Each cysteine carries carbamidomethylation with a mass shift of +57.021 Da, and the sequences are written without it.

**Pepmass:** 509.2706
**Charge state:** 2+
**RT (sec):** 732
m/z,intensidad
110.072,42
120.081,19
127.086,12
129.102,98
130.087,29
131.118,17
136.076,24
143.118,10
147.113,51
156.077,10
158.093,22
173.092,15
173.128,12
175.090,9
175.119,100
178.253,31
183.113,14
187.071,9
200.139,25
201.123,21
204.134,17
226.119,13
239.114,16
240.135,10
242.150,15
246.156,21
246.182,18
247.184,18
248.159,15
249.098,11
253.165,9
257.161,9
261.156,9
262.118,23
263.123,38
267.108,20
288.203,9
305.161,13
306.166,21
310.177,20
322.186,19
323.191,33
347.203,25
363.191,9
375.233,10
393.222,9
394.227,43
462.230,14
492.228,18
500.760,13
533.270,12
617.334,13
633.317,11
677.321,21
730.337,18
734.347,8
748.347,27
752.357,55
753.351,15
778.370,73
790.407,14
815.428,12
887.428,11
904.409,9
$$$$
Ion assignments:
175.12 y1 +R
288.20 y2 +I
375.23 y3 +S
633.32 y5 +EE
748.35 y6 +D
730.34 b6
158.09 y1-NH3
887.43 y7-NH3
253.17 b2-NH3
500.76 p-NH3++
Ranked matches: {"IRDEESIR": "98%"}
Elemental formula: C41H72N14O16
Mass error: +1.5 ppm
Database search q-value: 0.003
Stretches of unproven order: I1-R2

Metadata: Sample from Moorella thermoacetica ATCC 39073. The sample: strain: ATCC 39073. Digestion was done with trypsin. Setup: Orbitrap Fusion Lumos, HCD.